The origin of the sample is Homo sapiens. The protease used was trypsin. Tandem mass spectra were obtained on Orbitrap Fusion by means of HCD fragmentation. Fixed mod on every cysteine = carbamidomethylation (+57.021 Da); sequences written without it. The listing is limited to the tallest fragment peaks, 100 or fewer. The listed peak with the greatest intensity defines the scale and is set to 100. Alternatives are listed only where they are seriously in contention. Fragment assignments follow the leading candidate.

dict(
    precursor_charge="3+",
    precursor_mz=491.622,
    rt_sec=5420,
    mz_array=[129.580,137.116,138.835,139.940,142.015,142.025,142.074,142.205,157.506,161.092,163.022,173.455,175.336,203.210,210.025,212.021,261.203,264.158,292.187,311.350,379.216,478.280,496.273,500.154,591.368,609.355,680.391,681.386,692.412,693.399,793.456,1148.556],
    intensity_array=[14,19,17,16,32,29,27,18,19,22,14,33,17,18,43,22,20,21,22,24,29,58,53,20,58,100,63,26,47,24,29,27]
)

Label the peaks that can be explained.
292.187 is y2 +HK(+8) | 379.216 is y3 +S | 478.280 is y4 +V | 591.368 is y5 +L | 692.412 is y6 +T | 793.456 is y7 +T | 496.273 is b4 | 609.355 is b5 +I | 680.391 is b6 +A | 137.116 is y1-18

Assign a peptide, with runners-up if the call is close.
R(+10)LESIATTLVSHK(+8) 99%

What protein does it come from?
Rabankyrin-5 (ANKFY1, Q9P2R3), residues 267 to 279.

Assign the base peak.
m/z 609.355 is labelled b5, which refers to the first 5 residues (RLESI), charge 1+.

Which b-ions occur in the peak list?
b4, b5 and b6.

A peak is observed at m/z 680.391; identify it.
The m/z 680.391 peak is b6, meaning the first 6 residues (RLESIA), charge 1+.